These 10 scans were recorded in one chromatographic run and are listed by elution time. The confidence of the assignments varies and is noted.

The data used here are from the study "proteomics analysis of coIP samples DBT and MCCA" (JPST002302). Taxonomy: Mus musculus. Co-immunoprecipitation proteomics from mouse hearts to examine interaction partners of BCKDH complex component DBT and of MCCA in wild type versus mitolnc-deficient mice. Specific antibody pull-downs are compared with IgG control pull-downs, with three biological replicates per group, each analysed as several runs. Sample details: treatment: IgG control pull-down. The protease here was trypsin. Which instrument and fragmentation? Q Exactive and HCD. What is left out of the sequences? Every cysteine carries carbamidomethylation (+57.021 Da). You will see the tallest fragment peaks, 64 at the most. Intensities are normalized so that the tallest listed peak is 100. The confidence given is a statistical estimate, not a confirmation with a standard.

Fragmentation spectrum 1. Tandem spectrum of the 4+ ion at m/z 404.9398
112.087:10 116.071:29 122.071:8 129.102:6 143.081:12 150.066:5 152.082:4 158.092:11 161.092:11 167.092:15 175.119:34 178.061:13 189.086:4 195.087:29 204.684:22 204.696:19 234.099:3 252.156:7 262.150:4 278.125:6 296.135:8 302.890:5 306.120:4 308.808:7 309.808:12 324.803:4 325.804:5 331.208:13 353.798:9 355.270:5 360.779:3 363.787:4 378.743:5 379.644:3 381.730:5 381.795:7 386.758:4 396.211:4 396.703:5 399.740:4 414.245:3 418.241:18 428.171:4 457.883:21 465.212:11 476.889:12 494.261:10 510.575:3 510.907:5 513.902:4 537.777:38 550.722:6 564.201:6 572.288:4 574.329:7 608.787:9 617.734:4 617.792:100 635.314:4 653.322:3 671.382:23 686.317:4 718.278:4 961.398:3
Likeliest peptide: STGHCSCRPGVSGVR (confident, 99%)
Mods: only the fixed ones
Theoretical neutral mass: 1615.7307 Da
Mass error: -0.4 ppm
Bonds covered: 13 of 14
Protein's organism: Mus musculus
Assigned peaks:
112.087 10 Imm-R-NH3
116.071 29 n/a
122.071 8 n/a
129.102 6 n/a
143.081 12 n/a
150.066 5 n/a
152.082 4 n/a
158.092 11 y1-NH3
161.092 11 a2
167.092 15 GH-CO internal
175.119 34 y1
178.061 13 n/a
189.086 4 b2
195.087 29 GH internal
204.684 22 n/a
204.696 19 n/a
234.099 3 n/a
252.156 7 n/a
262.150 4 n/a
278.125 6 TGH-H2O internal
296.135 8 TGH internal
302.890 5 n/a
306.120 4 n/a
308.808 7 n/a
309.808 12 n/a
324.803 4 n/a
325.804 5 n/a
331.208 13 y3
353.798 9 n/a
355.270 5 n/a
360.779 3 n/a
363.787 4 n/a
378.743 5 n/a
379.644 3 n/a
381.730 5 n/a
381.795 7 n/a
386.758 4 n/a
396.211 4 n/a
396.703 5 n/a
399.740 4 n/a
414.245 3 y8²⁺
418.241 18 y4
428.171 4 n/a
457.883 21 y12³⁺
465.212 11 n/a
476.889 12 y13³⁺
494.261 10 y9²⁺
510.575 3 y14³⁺
510.907 5 y14³⁺+i
513.902 4 n/a
537.777 38 y10²⁺
550.722 6 b10²⁺
564.201 6 CSCR internal
572.288 4 n/a
574.329 7 y6
608.787 9 y11-H2O²⁺
617.734 4 n/a
617.792 100 y11²⁺
635.314 4 n/a
653.322 3 n/a
671.382 23 y7
686.317 4 y12²⁺
718.278 4 n/a
961.398 3 n/a

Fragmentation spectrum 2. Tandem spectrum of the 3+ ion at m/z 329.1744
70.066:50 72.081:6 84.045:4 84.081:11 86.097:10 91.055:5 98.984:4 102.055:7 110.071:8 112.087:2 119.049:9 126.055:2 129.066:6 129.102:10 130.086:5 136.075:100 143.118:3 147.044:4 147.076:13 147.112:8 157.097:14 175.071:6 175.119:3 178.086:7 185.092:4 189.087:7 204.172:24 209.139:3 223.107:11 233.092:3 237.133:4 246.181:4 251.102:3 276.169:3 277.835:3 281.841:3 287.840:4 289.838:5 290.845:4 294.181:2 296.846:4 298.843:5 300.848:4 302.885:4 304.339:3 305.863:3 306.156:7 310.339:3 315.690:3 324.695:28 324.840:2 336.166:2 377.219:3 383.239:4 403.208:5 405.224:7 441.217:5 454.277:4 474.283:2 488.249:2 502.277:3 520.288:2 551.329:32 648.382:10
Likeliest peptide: YSSPPAHVK (confident, 99%)
Mods: none
Theoretical neutral mass: 984.5029 Da
Mass error: -1.5 ppm
Bonds covered: 7 of 8
Protein's organism: Mus musculus
Assigned peaks:
70.066 50 Imm-P
72.081 6 Imm-V
84.045 4 n/a
84.081 11 Imm-K-NH3
86.097 10 n/a
91.055 5 n/a
98.984 4 n/a
102.055 7 n/a
110.071 8 Imm-H
112.087 2 n/a
119.049 9 n/a
126.055 2 n/a
129.066 6 n/a
129.102 10 y1-H2O
130.086 5 y1-NH3
136.075 100 Imm-Y
143.118 3 n/a
147.044 4 n/a
147.076 13 SS-CO internal
147.112 8 y1
157.097 14 SP-CO internal
175.071 6 SS internal
175.119 3 n/a
178.086 7 n/a
185.092 4 SP internal
189.087 7 n/a
204.172 24 n/a
209.139 3 HV-CO internal
223.107 11 a2
233.092 3 b2-H2O
237.133 4 HV internal
246.181 4 y2
251.102 3 b2
276.169 3 y5²⁺
277.835 3 n/a
281.841 3 n/a
287.840 4 n/a
289.838 5 n/a
290.845 4 n/a
294.181 2 n/a
296.846 4 n/a
298.843 5 n/a
300.848 4 n/a
302.885 4 n/a
304.339 3 n/a
305.863 3 n/a
306.156 7 PAH internal
310.339 3 n/a
315.690 3 n/a
324.695 28 y6²⁺
324.840 2 n/a
336.166 2 n/a
377.219 3 n/a
383.239 4 y3
403.208 5 PPAH internal
405.224 7 PAHV internal
441.217 5 n/a
454.277 4 y4
474.283 2 n/a
488.249 2 n/a
502.277 3 PPAHV internal
520.288 2 n/a
551.329 32 y5
648.382 10 y6

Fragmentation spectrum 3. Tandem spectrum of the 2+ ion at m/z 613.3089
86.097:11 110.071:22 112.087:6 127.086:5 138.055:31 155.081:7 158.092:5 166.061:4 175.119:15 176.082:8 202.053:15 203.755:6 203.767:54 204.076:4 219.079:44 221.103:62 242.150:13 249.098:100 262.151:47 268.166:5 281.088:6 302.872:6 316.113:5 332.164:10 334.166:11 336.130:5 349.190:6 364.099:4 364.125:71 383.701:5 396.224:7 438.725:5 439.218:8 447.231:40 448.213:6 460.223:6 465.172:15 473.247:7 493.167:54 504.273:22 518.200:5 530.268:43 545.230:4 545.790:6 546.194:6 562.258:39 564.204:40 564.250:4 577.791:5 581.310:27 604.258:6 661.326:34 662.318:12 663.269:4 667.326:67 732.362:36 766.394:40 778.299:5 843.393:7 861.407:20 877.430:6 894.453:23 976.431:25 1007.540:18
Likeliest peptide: AM[+15.9949]LQVHGGSGPR (confident, 99%)
Mods: oxidation on M2
Theoretical neutral mass: 1224.6033 Da
Mass error: -0.1 ppm
Bonds covered: 8 of 11
Protein's organism: Mus musculus
Assigned peaks:
86.097 11 Imm-L/I
110.071 22 Imm-H
112.087 6 Imm-R-NH3
127.086 5 n/a
138.055 31 n/a
155.081 7 b2-CH4SO
158.092 5 y1-NH3
166.061 4 n/a
175.119 15 y1
176.082 8 n/a
202.053 15 n/a
203.755 6 n/a
203.767 54 n/a
204.076 4 n/a
219.079 44 b2
221.103 62 n/a
242.150 13 n/a
249.098 100 n/a
262.151 47 n/a
268.166 5 b3-CH4SO
281.088 6 n/a
302.872 6 n/a
316.113 5 n/a
332.164 10 b3
334.166 11 y7²⁺
336.130 5 n/a
349.190 6 n/a
364.099 4 n/a
364.125 71 n/a
383.701 5 y8²⁺
396.224 7 b4-CH4SO
438.725 5 y9-H2O²⁺
439.218 8 y9-NH3²⁺
447.231 40 n/a
448.213 6 n/a
460.223 6 b4
465.172 15 n/a
473.247 7 y5
493.167 54 n/a
504.273 22 y10²⁺
518.200 5 n/a
530.268 43 y6
545.230 4 n/a
545.790 6 y11-CH4SO²⁺
546.194 6 n/a
562.258 39 n/a
564.204 40 n/a
564.250 4 n/a
577.791 5 y11²⁺
581.310 27 prec-CH4SO²⁺
604.258 6 n/a
661.326 34 n/a
662.318 12 n/a
663.269 4 n/a
667.326 67 y7
732.362 36 n/a
766.394 40 y8
778.299 5 n/a
843.393 7 n/a
861.407 20 n/a
877.430 6 y9-NH3
894.453 23 y9
976.431 25 n/a
1007.540 18 y10

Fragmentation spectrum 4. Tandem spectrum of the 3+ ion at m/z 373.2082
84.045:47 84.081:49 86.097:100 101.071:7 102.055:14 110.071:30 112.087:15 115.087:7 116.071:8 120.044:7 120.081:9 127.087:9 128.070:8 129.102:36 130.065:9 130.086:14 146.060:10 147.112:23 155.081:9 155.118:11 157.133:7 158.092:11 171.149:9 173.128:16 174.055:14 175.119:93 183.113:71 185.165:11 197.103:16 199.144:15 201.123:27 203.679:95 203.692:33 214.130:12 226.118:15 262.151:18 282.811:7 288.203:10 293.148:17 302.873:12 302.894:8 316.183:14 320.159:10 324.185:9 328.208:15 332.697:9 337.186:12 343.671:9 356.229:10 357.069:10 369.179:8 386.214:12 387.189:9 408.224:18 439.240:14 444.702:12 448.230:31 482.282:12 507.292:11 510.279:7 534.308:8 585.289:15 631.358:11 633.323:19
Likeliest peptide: no peptide assigned

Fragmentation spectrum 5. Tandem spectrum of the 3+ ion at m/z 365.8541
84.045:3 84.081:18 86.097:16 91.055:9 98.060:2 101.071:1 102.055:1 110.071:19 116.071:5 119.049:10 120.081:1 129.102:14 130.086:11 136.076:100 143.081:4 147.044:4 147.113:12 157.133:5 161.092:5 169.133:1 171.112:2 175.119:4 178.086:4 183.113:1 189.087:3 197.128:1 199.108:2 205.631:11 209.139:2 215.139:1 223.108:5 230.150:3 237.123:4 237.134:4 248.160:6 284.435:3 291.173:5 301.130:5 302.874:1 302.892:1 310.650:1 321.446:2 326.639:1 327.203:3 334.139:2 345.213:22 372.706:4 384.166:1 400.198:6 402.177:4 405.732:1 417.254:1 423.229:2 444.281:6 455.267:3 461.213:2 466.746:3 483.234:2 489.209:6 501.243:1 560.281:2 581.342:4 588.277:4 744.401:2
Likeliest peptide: YSTYHVPTK (confident, 99%)
Mods: none
Theoretical neutral mass: 1094.5397 Da
Mass error: +0.7 ppm
Bonds covered: 8 of 8
Protein's organism: Mus musculus
Assigned peaks:
84.045 3 n/a
84.081 18 Imm-K-NH3
86.097 16 n/a
91.055 9 n/a
98.060 2 n/a
101.071 1 n/a
102.055 1 n/a
110.071 19 Imm-H
116.071 5 y2-NH3²⁺
119.049 10 n/a
120.081 1 n/a
129.102 14 y1-H2O
130.086 11 y1-NH3
136.076 100 Imm-Y
143.081 4 n/a
147.044 4 n/a
147.113 12 y1
157.133 5 n/a
161.092 5 ST-CO internal
169.133 1 VP-CO internal
171.112 2 PT-CO internal
175.119 4 n/a
178.086 4 n/a
183.113 1 n/a
189.087 3 ST internal
197.128 1 VP internal
199.108 2 PT internal
205.631 11 n/a
209.139 2 HV-CO internal
215.139 1 n/a
223.108 5 a2
230.150 3 y2-H2O
237.123 4 n/a
237.134 4 HV internal
248.160 6 y2
284.435 3 n/a
291.173 5 y5²⁺
301.130 5 YH internal
302.874 1 n/a
302.892 1 n/a
310.650 1 n/a
321.446 2 n/a
326.639 1 b5²⁺
327.203 3 y3-H2O
334.139 2 b3-H2O
345.213 22 y3
372.706 4 y6²⁺
384.166 1 TYH-H2O internal
400.198 6 YHV internal
402.177 4 TYH internal
405.732 1 n/a
417.254 1 n/a
423.229 2 y7²⁺
444.281 6 y4
455.267 3 n/a
461.213 2 n/a
466.746 3 y8²⁺
483.234 2 n/a
489.209 6 STYH internal
501.243 1 TYHV internal
560.281 2 n/a
581.342 4 y5
588.277 4 n/a
744.401 2 y6

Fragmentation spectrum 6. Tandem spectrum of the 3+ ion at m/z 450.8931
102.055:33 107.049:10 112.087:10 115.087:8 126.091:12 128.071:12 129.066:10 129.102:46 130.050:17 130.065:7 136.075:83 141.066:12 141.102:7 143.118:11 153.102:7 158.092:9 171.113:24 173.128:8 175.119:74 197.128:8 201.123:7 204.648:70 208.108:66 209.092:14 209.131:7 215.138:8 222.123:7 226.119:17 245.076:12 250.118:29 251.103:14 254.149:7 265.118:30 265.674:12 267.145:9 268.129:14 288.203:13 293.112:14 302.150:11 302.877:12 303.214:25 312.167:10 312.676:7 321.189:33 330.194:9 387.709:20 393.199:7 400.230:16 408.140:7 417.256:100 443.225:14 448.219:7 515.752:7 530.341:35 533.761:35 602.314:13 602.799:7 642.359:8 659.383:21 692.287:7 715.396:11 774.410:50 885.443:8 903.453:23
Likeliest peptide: unknown

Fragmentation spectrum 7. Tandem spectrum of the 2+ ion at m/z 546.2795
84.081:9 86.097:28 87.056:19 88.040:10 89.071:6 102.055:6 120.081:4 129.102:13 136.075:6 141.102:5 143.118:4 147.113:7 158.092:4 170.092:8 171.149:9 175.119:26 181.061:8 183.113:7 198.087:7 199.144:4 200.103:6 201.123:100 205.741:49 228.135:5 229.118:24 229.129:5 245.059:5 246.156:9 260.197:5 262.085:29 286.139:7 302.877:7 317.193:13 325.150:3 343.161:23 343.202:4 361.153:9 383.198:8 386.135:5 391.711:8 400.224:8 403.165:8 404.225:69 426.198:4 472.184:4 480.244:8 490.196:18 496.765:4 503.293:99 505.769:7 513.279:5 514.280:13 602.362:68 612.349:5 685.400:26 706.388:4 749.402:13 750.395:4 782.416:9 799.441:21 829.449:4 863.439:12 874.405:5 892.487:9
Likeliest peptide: DLNM[+15.9949]VVSAAR (confident, 99%)
Mods: oxidation on M4
Theoretical neutral mass: 1090.5441 Da
Mass error: +0.3 ppm
Bonds covered: 8 of 9
Protein's organism: Mus musculus
Assigned peaks:
84.081 9 n/a
86.097 28 Imm-L/I
87.056 19 Imm-N
88.040 10 a1
89.071 6 n/a
102.055 6 n/a
120.081 4 n/a
129.102 13 n/a
136.075 6 n/a
141.102 5 n/a
143.118 4 n/a
147.113 7 n/a
158.092 4 y1-NH3
170.092 8 n/a
171.149 9 VV-CO internal
175.119 26 y1
181.061 8 n/a
183.113 7 n/a
198.087 7 n/a
199.144 4 VV internal
200.103 6 n/a
201.123 100 a2
205.741 49 n/a
228.135 5 LN internal
229.118 24 b2
229.129 5 y2-NH3
245.059 5 n/a
246.156 9 y2
260.197 5 n/a
262.085 29 NM[+15.9949] internal
286.139 7 n/a
302.877 7 n/a
317.193 13 y3
325.150 3 b3-H2O
343.161 23 b3
343.202 4 n/a
361.153 9 NM[+15.9949]V internal
383.198 8 n/a
386.135 5 n/a
391.711 8 n/a
400.224 8 n/a
403.165 8 n/a
404.225 69 y4
426.198 4 b4-CH4SO
472.184 4 b4-H2O
480.244 8 n/a
490.196 18 b4
496.765 4 n/a
503.293 99 y5
505.769 7 n/a
513.279 5 n/a
514.280 13 prec-CH4SO²⁺
602.362 68 y6
612.349 5 n/a
685.400 26 y7-CH4SO
706.388 4 n/a
749.402 13 y7
750.395 4 n/a
782.416 9 n/a
799.441 21 y8-CH4SO
829.449 4 n/a
863.439 12 y8
874.405 5 n/a
892.487 9 n/a

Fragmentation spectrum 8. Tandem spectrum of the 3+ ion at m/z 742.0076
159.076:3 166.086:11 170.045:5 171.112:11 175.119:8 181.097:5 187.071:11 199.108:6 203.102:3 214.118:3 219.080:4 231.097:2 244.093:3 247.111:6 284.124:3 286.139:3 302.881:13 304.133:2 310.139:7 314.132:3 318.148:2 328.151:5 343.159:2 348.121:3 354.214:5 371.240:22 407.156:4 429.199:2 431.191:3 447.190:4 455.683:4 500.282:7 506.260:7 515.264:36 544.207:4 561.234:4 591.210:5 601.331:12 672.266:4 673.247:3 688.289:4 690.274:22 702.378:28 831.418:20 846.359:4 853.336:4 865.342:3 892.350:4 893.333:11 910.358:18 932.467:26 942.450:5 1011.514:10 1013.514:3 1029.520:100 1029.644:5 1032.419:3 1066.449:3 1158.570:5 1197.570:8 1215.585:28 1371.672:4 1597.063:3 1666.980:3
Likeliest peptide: VM[+15.9949]AENEYGVGEPTETTEPVR (confident, 99%)
Mods: oxidation on M2
Theoretical neutral mass: 2223.0001 Da
Mass error: +0.4 ppm
Bonds covered: 17 of 19
Protein's organism: Mus musculus
Assigned peaks:
159.076 3 GE-CO internal
166.086 11 n/a
170.045 5 n/a
171.112 11 PT-CO internal
175.119 8 y1
181.097 5 PT-H2O internal
187.071 11 GE internal
199.108 6 PT internal
203.102 3 TT internal
214.118 3 GVG internal
219.080 4 M[+15.9949]A internal
231.097 2 TE internal
244.093 3 EN internal
247.111 6 b2
284.124 3 GEP internal
286.139 3 VGE internal
302.881 13 n/a
304.133 2 n/a
310.139 7 EPT-H2O internal
314.132 3 n/a
318.148 2 b3
328.151 5 EPT internal
343.159 2 GVGE internal
348.121 3 M[+15.9949]AE internal
354.214 5 y3-NH3
371.240 22 y3
407.156 4 NEY internal
429.199 2 PTET internal
431.191 3 n/a
447.190 4 b4
455.683 4 n/a
500.282 7 y4
506.260 7 y9-H2O²⁺
515.264 36 y9²⁺
544.207 4 b5-NH3
561.234 4 b5
591.210 5 n/a
601.331 12 y5
672.266 4 b6-H2O
673.247 3 b6-NH3
688.289 4 n/a
690.274 22 b6
702.378 28 y6
831.418 20 y7
846.359 4 b8-CH4SO
853.336 4 b7
865.342 3 n/a
892.350 4 b8-H2O
893.333 11 b8-NH3
910.358 18 b8
932.467 26 y8
942.450 5 n/a
1011.514 10 y9-H2O
1013.514 3 n/a
1029.520 100 y9
1029.644 5 n/a
1032.419 3 n/a
1066.449 3 b10
1158.570 5 y10
1197.570 8 y11-H2O
1215.585 28 y11
1371.672 4 y13
1597.063 3 n/a
1666.980 3 n/a

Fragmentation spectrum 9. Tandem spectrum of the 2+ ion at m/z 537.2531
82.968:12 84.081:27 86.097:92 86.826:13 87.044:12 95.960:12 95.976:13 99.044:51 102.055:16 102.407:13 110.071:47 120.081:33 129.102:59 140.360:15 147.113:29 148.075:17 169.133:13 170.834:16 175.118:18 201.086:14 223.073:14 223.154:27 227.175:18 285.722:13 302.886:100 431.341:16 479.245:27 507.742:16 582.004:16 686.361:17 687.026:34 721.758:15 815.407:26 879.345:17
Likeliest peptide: unassigned

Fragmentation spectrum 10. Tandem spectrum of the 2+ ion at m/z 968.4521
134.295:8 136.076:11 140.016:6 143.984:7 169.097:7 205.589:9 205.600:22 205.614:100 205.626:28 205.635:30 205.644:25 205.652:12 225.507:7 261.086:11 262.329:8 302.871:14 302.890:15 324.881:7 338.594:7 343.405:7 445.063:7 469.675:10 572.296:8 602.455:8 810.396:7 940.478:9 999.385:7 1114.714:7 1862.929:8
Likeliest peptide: no reliable match